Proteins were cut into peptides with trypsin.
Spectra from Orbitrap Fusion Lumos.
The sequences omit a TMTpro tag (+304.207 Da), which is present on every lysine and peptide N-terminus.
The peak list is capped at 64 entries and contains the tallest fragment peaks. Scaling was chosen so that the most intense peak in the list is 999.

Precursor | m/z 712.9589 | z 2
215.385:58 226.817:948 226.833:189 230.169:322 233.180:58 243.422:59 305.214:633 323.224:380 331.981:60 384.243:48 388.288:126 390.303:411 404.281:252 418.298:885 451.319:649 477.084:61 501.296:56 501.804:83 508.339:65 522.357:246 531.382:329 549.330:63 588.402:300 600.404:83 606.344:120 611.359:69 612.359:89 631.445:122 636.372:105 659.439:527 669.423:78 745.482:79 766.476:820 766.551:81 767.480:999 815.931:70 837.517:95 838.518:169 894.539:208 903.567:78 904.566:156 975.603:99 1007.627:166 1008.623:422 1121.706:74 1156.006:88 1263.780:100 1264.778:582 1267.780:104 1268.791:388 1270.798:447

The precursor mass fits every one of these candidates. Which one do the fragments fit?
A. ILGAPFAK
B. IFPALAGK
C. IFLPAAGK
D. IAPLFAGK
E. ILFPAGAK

Option: A; peptide: ILGAPFAK. b and y ions matched: 12 for A, 4 for B, 4 for C, 4 for D and 7 for E.

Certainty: confident
Ions assigned:
451.319: y1 +K
522.357: y2 +A
669.423: y3 +F
766.476: y4 +P
837.517: y5 +A
894.539: y6 +G
1007.627: y7 +L
418.298: b1 +I
531.382: b2 +L
588.402: b3 +G
659.439: b4 +A
903.567: b6 +PF
390.303: a1
631.445: a4
305.214: cleaved tag